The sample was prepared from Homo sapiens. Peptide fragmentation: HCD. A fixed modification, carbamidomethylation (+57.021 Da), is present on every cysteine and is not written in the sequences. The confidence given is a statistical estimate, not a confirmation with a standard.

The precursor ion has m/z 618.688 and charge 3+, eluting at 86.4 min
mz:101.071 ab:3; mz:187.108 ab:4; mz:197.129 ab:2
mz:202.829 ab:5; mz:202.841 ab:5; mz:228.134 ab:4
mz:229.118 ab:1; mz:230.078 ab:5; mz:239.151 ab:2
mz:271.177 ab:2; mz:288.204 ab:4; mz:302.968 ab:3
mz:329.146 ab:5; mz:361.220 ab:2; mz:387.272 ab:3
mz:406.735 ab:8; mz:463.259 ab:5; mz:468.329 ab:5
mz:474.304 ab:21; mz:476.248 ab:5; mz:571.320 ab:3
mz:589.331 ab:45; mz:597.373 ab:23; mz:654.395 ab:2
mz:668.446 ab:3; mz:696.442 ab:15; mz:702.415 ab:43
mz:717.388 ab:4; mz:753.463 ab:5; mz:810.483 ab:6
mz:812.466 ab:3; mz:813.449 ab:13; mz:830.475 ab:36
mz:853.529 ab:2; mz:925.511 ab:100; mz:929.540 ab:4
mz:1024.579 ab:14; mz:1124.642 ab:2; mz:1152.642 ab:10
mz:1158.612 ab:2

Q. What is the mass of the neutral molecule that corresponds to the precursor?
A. The neutral mass is 1853.042 Da, from (m/z − 1.00728) × 3.

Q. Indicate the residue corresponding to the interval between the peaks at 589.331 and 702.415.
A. A difference of 113.084 is observed; it matches leucine or isoleucine (L/I), residue mass 113.084.

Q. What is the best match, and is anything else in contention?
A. VRLVEVGGDVQLDSVRI (0.99)

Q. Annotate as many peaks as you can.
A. y2 at 288.204, y3 at 387.272, y4 at 474.304, y5 at 589.331, y6 at 702.415, y7 at 830.475, y8 at 929.540, y11 at 1158.612, b4 at 468.329, b5 at 597.373, b6 at 696.442, b7 at 753.463, b8 at 810.483, b9 at 925.511, b9^2 at 463.259, b10 at 1024.579, b11 at 1152.642, y2-NH3 at 271.177, y5-H2O at 571.320, y7-H2O at 812.466, y7-NH3 at 813.449, y7-H2O^2 at 406.735, b2-NH3 at 239.151, a6 at 668.446, a11 at 1124.642, internal SV at 187.108, internal VQ at 228.134, internal VE at 229.118, internal GGD at 230.078, internal VGGD at 329.146, Imm-Q at 101.071